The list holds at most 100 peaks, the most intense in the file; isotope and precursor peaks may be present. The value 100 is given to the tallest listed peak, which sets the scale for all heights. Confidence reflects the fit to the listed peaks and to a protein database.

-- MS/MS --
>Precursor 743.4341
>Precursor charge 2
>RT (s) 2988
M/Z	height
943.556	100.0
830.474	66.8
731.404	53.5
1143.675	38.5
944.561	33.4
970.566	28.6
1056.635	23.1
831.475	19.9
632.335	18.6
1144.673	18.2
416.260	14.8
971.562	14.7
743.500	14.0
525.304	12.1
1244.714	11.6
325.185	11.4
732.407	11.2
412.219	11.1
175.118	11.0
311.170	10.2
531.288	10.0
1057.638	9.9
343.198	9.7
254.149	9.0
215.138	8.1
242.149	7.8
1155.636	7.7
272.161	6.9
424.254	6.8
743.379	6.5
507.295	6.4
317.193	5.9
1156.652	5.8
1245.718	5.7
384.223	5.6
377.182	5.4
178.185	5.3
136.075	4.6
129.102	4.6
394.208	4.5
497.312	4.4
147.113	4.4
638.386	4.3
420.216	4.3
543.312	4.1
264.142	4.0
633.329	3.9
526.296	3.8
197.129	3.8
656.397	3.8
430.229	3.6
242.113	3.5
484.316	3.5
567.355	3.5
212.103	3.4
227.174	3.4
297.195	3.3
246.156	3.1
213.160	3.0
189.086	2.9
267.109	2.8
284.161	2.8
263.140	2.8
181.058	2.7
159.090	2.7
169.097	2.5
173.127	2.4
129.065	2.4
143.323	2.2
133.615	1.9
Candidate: AGLTSILVVTDVAAR (prob. 99%)
Mods: none
Elemental formula: C65H116N18O21
Calculated monoisotopic mass: 1484.8562 Da
Share of listed intensity explained: 74%
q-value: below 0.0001
Organism: Saccharomyces cerevisiae
Precursor neutral mass: 1484.854 Da
Residues whose order the peaks leave open: A1-G2
Marked peaks: 129.065 = b2; 175.118 = y1; 189.086 = TS internal; 197.129 = LT-H2O internal; 213.160 = LV internal; 215.138 = LT internal; 227.174 = IL internal; 242.149 = b3; 246.156 = y2; 254.149 = GLT-H2O internal; 272.161 = GLT internal; 317.193 = y3; 325.185 = b4-H2O; 343.198 = b4; 412.219 = b5-H2O; 416.260 = y4; 430.229 = b5; 525.304 = b6-H2O; 531.288 = y5; 543.312 = b6; 632.335 = y6; 638.386 = b7-H2O; 656.397 = b7; 731.404 = y7; 732.407 = y7 iso1; 830.474 = y8; 831.475 = y8 iso1; 943.556 = y9; 944.561 = y9 iso1; 1056.635 = y10; 1057.638 = y10 iso1; 1143.675 = y11; 1144.673 = y11 iso1; 1244.714 = y12; 1245.718 = y12 iso1

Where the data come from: The biological source of the sample is Saccharomyces cerevisiae. Conditions of this sample: method: Orbitrap Fusion Lumos, C-terminal FLAG tag dataset. Proteolytic enzyme: trypsin.